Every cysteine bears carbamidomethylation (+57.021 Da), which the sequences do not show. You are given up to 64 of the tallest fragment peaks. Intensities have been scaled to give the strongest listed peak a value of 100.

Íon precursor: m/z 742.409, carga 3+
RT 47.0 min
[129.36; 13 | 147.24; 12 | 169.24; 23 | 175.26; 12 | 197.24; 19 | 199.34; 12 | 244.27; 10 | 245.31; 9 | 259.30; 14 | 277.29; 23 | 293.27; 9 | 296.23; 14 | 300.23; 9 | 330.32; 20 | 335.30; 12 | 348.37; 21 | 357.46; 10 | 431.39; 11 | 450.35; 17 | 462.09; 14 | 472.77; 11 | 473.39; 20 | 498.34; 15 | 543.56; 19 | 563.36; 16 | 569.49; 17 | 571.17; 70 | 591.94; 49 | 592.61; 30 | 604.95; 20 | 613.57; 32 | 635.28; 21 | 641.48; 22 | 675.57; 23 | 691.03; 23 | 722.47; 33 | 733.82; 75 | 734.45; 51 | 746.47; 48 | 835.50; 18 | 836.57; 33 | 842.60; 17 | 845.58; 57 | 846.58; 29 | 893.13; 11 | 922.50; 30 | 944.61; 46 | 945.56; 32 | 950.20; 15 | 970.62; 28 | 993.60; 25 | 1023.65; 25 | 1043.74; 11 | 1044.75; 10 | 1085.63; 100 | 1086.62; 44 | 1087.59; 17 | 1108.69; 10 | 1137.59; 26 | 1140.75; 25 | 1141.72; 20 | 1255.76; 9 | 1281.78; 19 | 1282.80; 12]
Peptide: [Acetyl]-RTTVITQGADPVVVAEDGKVK (low, 45%); else something else (low, 55%)
Precursor neutral mass: 2224.205 Da
Identified fragments: y1+ (147.24); b1+ (199.34); b2+ (300.23); y4+ (431.39); b8++ (450.35); y14+++ (462.09); b10++ (543.56); y11++ (571.17); b11++ (591.94); b5+ (613.57); b12++ (641.48); y6+ (675.57); b13++ (691.03); y7+ (746.47); b7+ (842.60); y8+ (845.58); y8+ iso1 (846.58); y9+ (944.61); y9+ iso1 (945.56); b9+ (970.62); y10+ (1043.74); b10+ (1085.63); b10+ iso1 (1086.62); y11+ (1140.75); y11+ iso1 (1141.72); y12+ (1255.76); b12+ (1281.78); b12+ iso1 (1282.80)

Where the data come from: Taxonomy: Arabidopsis thaliana. The peptides come from proteins digested with trypsin. Recorded on Orbitrap Fusion. Expect fragment mass errors of up to 0.5 m/z.